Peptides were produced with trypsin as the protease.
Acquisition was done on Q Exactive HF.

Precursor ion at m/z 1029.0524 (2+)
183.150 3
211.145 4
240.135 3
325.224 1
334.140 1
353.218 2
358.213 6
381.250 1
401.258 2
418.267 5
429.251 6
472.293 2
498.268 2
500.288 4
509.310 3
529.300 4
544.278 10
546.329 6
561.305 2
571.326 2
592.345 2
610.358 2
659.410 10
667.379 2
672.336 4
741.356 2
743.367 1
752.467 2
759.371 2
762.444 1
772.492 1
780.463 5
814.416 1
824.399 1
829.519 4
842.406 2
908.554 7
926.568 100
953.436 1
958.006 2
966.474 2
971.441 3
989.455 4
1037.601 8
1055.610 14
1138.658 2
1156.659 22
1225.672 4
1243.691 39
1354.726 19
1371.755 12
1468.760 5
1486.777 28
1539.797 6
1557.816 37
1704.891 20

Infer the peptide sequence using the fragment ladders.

A neutral mass of 2056.090 Da follows from the precursor at m/z 1029.0524 with charge 2+.

y ions read from the C-terminal end; the starting point is water plus a proton (19.018):
y ion 418.267: +399.249 = an unread stretch
y ion 546.329: +128.062 = Q
y ion 659.410: +113.081 = L/I
y ion 772.492: +113.082 = L/I
y ion 829.519: +57.027 = G
y ion 926.568: +97.049 = P
y ion 1055.610: +129.042 = E
y ion 1156.659: +101.049 = T
y ion 1243.691: +87.032 = S
y ion 1371.755: +128.064 = Q
y ion 1486.777: +115.022 = D
y ion 1557.816: +71.039 = A
y ion 1704.891: +147.075 = F
What remains between the final y ion and the whole peptide (MH+)? 352.21 = an unread stretch

b ladder from the N-terminus, baseline proton = 1.007:
b ion 240.135: +239.128 = an unread stretch
b ion 353.218: +113.083 = L/I
b ion 500.288: +147.070 = F
b ion 571.326: +71.038 = A
b ion 814.416: +243.090 = a gap that could be D + Q, or E + N, or G + W

Sequence with mass gaps: {239.128}LFADQSTEPGLLQ{399.249}. Leu and Ile weigh the same, so both are written L.

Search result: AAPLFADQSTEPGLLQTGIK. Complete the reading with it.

239.128 Da is AAP, whose residues add up to 239.127.
399.249 Da is TGIK, whose residues add up to 399.248.
Its calculated mass is 2056.084 Da, and the precursor gives 2056.090.

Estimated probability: 0.99
Marked peaks:
ion	m/z
y_4	418.27
y_5	546.33
y_6	659.41
y_7	772.49
y_8	829.52
y_9	926.57
y_10	1055.61
y_11	1156.66
y_12	1243.69
y_13	1371.76
y_14	1486.78
y_15	1557.82
y_16	1704.89
y_18(2+)	958.01
b_3	240.14
b_4	353.22
b_5	500.29
b_6	571.33
b_8	814.42
y_5-NH3	529.30
y_9-H2O	908.55
y_10-H2O	1037.60
y_11-H2O	1138.66
y_12-H2O	1225.67
y_13-NH3	1354.73
y_14-H2O	1468.76
y_15-H2O	1539.80
a_4	325.22
a_5	472.29
internal PL-CO	183.15
internal PL	211.15
internal FAD	334.14
internal PLF	358.21
internal PGLL	381.25
internal APLF	429.25
internal PGLLQ	509.31
internal PLFAD	544.28
internal PGLLQT	610.36
internal PLFADQ	672.34